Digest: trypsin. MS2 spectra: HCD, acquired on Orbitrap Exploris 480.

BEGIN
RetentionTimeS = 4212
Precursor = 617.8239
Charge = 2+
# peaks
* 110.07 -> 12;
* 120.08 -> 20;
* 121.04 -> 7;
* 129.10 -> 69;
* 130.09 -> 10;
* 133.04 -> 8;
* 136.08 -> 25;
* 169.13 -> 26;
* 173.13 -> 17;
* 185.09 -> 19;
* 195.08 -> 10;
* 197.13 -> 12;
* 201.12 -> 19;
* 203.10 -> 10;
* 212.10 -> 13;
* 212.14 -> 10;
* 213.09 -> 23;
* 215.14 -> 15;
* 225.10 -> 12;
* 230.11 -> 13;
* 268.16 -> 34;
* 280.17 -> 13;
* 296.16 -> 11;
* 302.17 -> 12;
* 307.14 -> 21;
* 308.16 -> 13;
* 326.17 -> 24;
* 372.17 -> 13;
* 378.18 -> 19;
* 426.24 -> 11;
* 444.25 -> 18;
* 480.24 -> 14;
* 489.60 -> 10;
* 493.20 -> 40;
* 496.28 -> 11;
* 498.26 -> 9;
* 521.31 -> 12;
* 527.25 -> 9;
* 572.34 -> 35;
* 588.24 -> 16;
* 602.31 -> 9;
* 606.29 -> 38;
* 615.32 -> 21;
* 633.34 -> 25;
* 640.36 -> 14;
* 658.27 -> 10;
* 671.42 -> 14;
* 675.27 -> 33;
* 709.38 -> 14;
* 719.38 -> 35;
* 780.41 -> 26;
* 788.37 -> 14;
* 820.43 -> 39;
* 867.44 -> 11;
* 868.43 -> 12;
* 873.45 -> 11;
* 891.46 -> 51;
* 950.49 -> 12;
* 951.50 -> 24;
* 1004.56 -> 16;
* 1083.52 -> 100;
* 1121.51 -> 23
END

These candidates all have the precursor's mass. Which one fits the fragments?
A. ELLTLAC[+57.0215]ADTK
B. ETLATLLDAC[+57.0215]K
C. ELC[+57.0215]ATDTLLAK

The answer is B. Matches (b and y ions) = 0 for A, 8 for B and 0 for C.

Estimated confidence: near certain
Ions assigned: 129.10 -> y1-H2O; 130.09 -> y1-NH3; 133.04 -> Imm-C(cam); 203.10 -> a2; 213.09 -> b2-H2O; 307.14 -> y2; 326.17 -> b3-H2O; 378.18 -> y3; 493.20 -> y4; 498.26 -> b5-H2O; 606.29 -> y5; 719.38 -> y6; 820.43 -> y7; 873.45 -> y8-H2O; 891.46 -> y8; 1004.56 -> y9